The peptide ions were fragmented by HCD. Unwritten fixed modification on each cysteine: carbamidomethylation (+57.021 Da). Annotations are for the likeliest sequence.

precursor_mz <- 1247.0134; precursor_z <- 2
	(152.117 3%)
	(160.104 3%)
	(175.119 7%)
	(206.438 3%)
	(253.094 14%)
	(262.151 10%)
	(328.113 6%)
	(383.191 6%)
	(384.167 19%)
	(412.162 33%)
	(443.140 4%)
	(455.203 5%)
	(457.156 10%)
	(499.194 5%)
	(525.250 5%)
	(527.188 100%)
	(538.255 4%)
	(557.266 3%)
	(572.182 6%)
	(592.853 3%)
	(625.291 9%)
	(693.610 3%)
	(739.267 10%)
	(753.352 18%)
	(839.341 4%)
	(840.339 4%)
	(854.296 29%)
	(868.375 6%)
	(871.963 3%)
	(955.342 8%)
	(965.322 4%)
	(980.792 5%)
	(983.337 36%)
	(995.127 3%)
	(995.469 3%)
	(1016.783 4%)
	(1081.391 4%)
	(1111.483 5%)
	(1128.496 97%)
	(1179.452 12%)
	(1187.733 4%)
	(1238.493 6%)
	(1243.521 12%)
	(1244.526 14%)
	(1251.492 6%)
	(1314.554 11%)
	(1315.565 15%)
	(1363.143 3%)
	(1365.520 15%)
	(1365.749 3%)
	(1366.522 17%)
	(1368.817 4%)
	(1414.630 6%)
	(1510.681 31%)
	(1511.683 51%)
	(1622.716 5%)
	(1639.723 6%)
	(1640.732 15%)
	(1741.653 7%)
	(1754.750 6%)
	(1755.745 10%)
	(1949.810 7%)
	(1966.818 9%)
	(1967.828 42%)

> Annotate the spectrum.
175.119: y1+ +R, 262.151: y2+ +S, 625.291: y5+ +SFE, 753.352: y6+ +Q, 868.375: y7+ +D, 1128.496: y9+ +PY, 1243.521: y10+ +D, 1314.554: y11+ +A, 1510.681: y13+ +PV, 1639.723: y14+ +E, 1754.750: y15+ +D, 1966.818: y17+ +PD, 412.162: b3+ +(pyro)-QYH, 527.188: b4+ +D, 739.267: b6+ +PD, 854.296: b7+ +D, 983.337: b8+ +E, 1179.452: b10+ +PV, 1365.520: b12+ +AD, 1949.810: y17-NH3+, 965.322: b8-H2O+, 384.167: a3+, 499.194: a4+, 955.342: a8+, 1238.493: precursor-NH3++, 253.094: int(HD), 328.113: int(DPD), 383.191: int(PVAD), 443.140: int(DPDD), 457.156: int(PDDE), 1244.526: y10+ isotope, 1315.565: y11+ isotope, 1366.522: b12+ isotope, 1511.683: y13+ isotope, 1755.745: y15+ isotope

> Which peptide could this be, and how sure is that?
(pyro)-QYHDPDDEPVADPYDQSFESR
Confidence in the match: confident, 99%
Alternative assignments: none found